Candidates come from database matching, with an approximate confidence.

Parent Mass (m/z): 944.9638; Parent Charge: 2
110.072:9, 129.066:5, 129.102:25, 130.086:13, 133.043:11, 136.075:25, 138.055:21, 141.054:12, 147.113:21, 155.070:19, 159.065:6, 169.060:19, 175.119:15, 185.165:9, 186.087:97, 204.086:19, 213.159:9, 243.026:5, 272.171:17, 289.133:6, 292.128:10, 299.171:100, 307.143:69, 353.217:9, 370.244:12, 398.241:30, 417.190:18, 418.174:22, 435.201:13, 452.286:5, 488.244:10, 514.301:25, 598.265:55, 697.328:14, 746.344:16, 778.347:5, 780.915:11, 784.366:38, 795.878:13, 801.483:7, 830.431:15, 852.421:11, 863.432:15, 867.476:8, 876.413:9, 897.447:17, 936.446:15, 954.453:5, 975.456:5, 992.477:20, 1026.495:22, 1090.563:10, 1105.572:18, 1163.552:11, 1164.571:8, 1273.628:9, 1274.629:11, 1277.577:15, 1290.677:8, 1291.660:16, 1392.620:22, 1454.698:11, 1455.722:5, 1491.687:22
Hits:
1. GQLVVDNHEISVYQC[+57.0215]K (secure)
Monoisotopic mass: 1887.9149 Da
Mass error: -1.0 ppm
Matched intensity: 76%
Bond coverage: 14 of 15
Source protein: Glyceraldehyde-3-phosphate dehydrogenase, testis-specific (GAPDHS, O14556)
Location: 136-151
Neutral mass: 1887.913 Da
Matched peaks: 299.17 -> b3, 186.09 -> b2, 307.14 -> y2, 598.27 -> y4, 784.37 -> y6, 398.24 -> b4, 129.10 -> y1-18, 136.08 -> immonium Y, 1026.50 -> y8, 418.17 -> y3-17, 1392.62 -> y11, 1491.69 -> y12, 147.11 -> y1, 992.48 -> b9, 169.06 -> b2-17, 1105.57 -> b10, 417.19 -> y3-18, 897.45 -> y7, 1291.66 -> b12, 746.34 -> y12^2+, 1277.58 -> y10, 936.45 -> parent-17^2+, 863.43 -> b8, 697.33 -> y5, 435.20 -> y3, 130.09 -> y1-17, 795.88 -> y13^2+, 370.24 -> a4, 133.04 -> immonium C(cam), 852.42 -> y14^2+, 1163.55 -> y9, 1274.63 -> b12-17, 292.13 -> int. YQ, 110.07 -> immonium H, 185.17 -> int. LV-28, 213.16 -> int. LV, 289.13 -> y2-18, 975.46 -> b9-17

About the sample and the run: Taxonomy: Homo sapiens. Acquired with HCD fragmentation.